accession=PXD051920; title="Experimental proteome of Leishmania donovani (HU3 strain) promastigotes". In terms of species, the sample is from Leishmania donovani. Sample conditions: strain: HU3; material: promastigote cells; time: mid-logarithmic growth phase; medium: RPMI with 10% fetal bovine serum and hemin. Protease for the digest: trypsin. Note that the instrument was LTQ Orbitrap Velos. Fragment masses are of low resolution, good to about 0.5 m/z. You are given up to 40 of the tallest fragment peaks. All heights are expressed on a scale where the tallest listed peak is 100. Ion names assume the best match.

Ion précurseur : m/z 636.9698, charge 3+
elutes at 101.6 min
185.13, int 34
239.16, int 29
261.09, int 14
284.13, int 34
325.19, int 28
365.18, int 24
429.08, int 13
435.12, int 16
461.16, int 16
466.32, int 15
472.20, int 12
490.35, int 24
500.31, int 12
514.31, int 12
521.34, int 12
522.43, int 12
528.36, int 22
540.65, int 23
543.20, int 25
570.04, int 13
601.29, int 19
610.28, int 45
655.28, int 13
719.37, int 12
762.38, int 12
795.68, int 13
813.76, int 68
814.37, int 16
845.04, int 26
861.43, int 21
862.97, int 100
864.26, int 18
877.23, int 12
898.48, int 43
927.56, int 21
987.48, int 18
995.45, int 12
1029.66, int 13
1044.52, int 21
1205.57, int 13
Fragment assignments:
y4: 543.20
y7 +SAY: 864.26
y8^2+ +D: 490.35
y9^2+ +T: 540.65
y11^2+ +DL: 655.28
y12^2+ +E: 719.37
y14^2+ +ST: 813.76
y15^2+ +V: 862.97
y16^2+ +A: 898.48
b2 +IA: 185.13
b3 +V: 284.13
b5 +ST: 472.20
b6 +E: 601.29
b10-H2O^2+: 514.31
ID: IAVSTEDLTDSAYHC[+57.0215]AR
Probability correct: 0.99
Other contenders: none close
Modifications: carbamidomethylation on C15
Chemical formula: C79H125N23O30S
Calculated mass: 1907.8683 Da
Share of listed intensity explained: 48%
Cleavages seen: 9 of 16
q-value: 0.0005
Precursor neutral mass: 1907.888 Da